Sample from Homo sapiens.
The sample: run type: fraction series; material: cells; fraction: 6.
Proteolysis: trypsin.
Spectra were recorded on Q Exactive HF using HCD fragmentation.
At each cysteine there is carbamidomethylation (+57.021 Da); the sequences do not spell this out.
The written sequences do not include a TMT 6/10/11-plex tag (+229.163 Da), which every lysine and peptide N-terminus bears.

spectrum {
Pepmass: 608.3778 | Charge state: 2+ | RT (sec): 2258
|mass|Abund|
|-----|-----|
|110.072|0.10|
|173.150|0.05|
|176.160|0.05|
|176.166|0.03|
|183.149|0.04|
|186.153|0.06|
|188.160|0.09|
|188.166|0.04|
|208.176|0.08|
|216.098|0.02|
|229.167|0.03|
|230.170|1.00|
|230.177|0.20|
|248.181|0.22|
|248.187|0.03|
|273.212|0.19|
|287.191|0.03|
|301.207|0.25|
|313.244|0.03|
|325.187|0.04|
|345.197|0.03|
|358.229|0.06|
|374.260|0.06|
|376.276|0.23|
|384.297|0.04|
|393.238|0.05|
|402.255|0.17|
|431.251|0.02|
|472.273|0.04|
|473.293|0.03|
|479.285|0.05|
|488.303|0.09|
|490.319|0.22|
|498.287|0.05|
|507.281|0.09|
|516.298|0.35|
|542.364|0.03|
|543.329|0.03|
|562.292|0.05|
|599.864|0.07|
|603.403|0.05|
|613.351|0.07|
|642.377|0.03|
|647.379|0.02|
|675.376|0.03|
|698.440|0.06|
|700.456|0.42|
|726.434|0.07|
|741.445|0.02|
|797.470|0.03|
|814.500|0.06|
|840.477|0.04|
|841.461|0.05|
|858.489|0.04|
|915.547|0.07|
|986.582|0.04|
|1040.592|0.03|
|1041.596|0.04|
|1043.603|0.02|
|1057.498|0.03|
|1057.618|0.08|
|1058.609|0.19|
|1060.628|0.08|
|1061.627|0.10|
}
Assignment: ATNPLNK
Chance of being right: 0.99
Lower-ranked matches: -
Modifications: only the fixed ones
Formula: C48[13C]8H96N12[15N]2O15
Calculated monoisotopic mass: 1214.7389 Da
Backbone bonds with an ion: 6 of 6
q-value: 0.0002
Protein: ADP-ribosylation factor-binding protein GGA1 (GGA1, Q9UJY5)
Position in protein: 17-23
Protein's organism: Homo sapiens
Fragment ions: 216.098 -> internal TN | 230.170 -> tag ion | 273.212 -> a1 | 301.207 -> b1 | 325.187 -> internal NPL | 374.260 -> a2 | 376.276 -> y1 | 402.255 -> b2 | 473.293 -> y2-NH3 | 488.303 -> a3 | 490.319 -> y2 | 498.287 -> b3-H2O | 516.298 -> b3 | 599.864 -> precursor-NH3(2+) | 603.403 -> y3 | 613.351 -> b4 | 698.440 -> a5 | 700.456 -> y4 | 726.434 -> b5 | 797.470 -> y5-NH3 | 814.500 -> y5 | 840.477 -> b6 | 915.547 -> y6